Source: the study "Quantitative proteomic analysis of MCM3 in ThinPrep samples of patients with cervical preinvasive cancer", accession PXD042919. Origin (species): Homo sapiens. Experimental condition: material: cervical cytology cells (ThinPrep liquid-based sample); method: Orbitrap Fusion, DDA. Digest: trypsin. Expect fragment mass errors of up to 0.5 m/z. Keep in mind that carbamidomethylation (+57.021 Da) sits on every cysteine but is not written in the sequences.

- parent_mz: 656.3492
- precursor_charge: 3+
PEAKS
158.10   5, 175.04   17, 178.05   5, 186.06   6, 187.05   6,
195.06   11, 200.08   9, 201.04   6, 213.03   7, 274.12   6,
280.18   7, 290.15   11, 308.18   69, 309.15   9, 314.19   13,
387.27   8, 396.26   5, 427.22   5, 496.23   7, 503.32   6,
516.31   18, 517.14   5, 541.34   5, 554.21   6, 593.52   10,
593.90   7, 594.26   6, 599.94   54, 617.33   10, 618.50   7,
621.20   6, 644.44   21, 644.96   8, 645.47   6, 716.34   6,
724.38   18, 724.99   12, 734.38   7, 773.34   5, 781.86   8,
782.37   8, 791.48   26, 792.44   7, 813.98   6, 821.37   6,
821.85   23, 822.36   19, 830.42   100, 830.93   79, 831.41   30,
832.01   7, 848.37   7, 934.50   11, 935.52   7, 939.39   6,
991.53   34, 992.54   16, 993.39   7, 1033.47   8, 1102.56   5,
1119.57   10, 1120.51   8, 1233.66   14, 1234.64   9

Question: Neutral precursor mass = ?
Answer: Neutral mass = 3 × (m/z − 1.00728) = 1966.026 Da.

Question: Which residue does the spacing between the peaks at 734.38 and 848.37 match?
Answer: The difference is 113.99, which corresponds to asparagine (N), residue mass 114.04.

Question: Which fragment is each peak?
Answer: y1 (175.04), y2 (274.12), y3 (387.27), y4 (516.31), y5 (644.44), y6 (791.48), y6²⁺ (396.26), y7 (934.50), y8 (991.53), y8²⁺ (496.23), y9 (1119.57), y10 (1233.66), y10²⁺ (617.33), y12²⁺ (724.38), y14²⁺ (830.42), y15³⁺ (599.94), b3 (308.18), b6 (621.20), b7 (734.38), b8 (848.37), b10 (1033.47), y1-NH3 (158.10), y9-NH3 (1102.56), b3-H2O (290.15), b7-H2O (716.34), a3 (280.18), y13²⁺ or b14-H2O²⁺ (781.86), y4 M+1 (517.14), y6 M+1 (792.44), y7 M+1 (935.52), y8 M+1 (992.54), y9 M+1 (1120.51), y10 M+1 (1234.64)

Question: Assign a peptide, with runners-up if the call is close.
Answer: LGHPDTLNQGE(me)FKELVR, highly likely, 90%

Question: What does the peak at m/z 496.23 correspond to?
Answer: m/z 496.23 is identified as y8²⁺, representing the last 8 residues (GEFKELVR), charge 2+.

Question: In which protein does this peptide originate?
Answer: Protein S100-A9 (S100A9, P06702), residues 26 to 42.